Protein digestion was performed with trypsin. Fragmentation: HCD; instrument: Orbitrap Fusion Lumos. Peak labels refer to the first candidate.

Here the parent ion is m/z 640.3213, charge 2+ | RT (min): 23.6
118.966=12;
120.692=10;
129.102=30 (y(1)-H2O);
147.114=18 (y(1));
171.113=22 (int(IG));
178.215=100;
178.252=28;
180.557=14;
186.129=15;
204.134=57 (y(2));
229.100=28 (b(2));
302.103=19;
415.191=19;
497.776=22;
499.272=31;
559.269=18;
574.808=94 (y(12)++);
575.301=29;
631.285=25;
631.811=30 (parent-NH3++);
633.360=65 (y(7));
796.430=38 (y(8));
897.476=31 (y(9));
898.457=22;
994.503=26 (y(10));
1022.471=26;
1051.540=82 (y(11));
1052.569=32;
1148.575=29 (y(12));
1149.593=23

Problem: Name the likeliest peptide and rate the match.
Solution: {"MPGPTYASSAIGK": "near certain, 99%"}

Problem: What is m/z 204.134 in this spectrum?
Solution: At m/z 204.134 the ion is y(2), which denotes the last 2 residues (GK), charge 1+.

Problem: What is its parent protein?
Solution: C-phycocyanin alpha chain (cpcA, Q1XDA9, Pyropia yezoensis), residues 69 to 81.